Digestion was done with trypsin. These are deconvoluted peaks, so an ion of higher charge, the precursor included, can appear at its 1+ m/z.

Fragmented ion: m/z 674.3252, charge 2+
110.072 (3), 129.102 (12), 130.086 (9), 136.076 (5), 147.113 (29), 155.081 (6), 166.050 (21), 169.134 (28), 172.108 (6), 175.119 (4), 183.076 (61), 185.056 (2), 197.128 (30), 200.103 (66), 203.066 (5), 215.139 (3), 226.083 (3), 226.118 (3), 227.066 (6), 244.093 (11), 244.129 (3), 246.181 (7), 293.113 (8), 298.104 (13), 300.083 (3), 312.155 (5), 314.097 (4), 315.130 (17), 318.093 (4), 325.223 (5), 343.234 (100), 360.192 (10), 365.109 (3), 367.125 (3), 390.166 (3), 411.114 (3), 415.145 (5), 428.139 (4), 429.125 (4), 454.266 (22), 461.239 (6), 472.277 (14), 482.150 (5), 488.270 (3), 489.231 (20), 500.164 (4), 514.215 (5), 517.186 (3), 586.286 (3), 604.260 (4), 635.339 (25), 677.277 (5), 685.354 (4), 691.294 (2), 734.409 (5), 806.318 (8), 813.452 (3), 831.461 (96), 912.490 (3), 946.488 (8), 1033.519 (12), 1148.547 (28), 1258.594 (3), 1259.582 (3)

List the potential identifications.
AQDSDPVYEPVK
P(correct): 99%

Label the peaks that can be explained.
147.113 -> y1; 246.181 -> y2; 343.234 -> y3; 472.277 -> y4; 635.339 -> y5; 734.409 -> y6; 831.461 -> y7; 946.488 -> y8; 1033.519 -> y9; 1148.547 -> y10; 200.103 -> b2; 315.130 -> b3; 517.186 -> b5; 129.102 -> y1-H2O; 130.086 -> y1-NH3; 325.223 -> y3-H2O; 454.266 -> y4-H2O; 813.452 -> y7-H2O; 1258.594 -> y11-H2O; 1259.582 -> y11-NH3; 183.076 -> b2-NH3; 298.104 -> b3-NH3; 500.164 -> b5-NH3; 172.108 -> a2; 169.134 -> PV-CO internal; 185.056 -> DS-H2O internal; 197.128 -> PV internal; 203.066 -> DS internal; 244.093 -> QD internal; 293.113 -> YE internal; 300.083 -> DSD-H2O internal; 312.155 -> DPV internal; 318.093 -> DSD internal; 360.192 -> PVY internal; 390.166 -> YEP internal; 415.145 -> DSDP internal; 489.231 -> PVYE internal; 586.286 -> PVYEP internal; 685.354 -> PVYEPV internal; 136.076 -> imm. Y

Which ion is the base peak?
Ion: y3. m/z: 343.234. Corresponds to the last 3 residues (PVK), charge 1+.

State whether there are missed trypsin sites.
Count: 0.